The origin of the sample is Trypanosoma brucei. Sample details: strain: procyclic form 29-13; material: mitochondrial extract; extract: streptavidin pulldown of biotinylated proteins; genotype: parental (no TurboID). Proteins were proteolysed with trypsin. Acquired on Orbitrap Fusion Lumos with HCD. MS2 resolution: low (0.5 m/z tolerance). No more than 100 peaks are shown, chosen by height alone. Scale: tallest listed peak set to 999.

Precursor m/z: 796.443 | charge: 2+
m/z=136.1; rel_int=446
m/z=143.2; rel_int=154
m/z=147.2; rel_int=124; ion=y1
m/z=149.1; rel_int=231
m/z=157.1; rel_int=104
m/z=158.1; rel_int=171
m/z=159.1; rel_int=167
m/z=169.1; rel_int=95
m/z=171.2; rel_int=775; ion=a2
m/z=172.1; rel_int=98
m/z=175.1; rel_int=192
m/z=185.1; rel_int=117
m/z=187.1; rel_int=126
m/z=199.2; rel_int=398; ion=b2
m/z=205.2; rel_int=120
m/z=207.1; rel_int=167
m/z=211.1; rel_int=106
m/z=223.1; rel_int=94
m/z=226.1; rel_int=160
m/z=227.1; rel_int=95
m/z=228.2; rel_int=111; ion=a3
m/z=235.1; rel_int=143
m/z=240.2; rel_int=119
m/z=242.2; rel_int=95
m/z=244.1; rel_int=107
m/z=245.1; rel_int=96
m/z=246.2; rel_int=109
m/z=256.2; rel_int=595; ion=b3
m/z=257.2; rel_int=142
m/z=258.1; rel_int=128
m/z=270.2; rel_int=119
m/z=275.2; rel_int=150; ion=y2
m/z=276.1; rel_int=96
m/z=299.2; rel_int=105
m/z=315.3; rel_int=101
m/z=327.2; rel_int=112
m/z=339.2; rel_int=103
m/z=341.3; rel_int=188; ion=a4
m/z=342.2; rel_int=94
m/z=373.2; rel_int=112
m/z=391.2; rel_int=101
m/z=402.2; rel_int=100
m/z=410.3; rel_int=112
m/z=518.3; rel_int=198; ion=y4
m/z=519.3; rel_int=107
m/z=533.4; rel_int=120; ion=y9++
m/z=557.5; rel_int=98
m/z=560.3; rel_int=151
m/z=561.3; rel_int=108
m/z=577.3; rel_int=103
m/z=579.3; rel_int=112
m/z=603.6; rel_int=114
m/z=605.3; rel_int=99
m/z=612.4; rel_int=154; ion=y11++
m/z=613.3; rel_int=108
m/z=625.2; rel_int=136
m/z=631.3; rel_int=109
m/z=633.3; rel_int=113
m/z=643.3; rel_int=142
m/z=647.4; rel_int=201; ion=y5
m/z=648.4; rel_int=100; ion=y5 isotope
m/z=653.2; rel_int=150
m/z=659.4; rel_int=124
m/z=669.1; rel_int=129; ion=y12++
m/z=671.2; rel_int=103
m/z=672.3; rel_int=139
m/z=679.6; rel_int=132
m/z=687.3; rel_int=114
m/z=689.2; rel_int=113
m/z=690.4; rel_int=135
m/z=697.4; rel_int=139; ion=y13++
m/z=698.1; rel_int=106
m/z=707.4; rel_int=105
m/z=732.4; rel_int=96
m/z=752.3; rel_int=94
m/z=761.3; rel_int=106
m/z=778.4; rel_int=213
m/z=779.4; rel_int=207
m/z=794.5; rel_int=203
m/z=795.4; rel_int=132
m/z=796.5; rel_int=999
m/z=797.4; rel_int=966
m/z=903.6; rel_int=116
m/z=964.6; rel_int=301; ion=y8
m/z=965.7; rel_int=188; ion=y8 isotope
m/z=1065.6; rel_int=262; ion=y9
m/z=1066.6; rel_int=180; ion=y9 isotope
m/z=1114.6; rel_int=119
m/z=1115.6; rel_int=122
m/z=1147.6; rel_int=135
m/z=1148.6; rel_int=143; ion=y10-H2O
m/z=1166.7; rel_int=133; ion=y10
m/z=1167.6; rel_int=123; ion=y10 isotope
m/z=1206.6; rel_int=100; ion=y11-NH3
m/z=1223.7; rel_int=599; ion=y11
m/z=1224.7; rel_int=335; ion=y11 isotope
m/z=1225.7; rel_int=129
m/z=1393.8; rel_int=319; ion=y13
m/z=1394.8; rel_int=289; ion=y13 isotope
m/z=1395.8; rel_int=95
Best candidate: VVGLGTTGLFENEKK (prob. 99%)
Calculated mass: 1590.8617 Da | Explained intensity: 36% | Taxon: Trypanosoma brucei | Residues the ladder does not order: G8-F10, N12-E13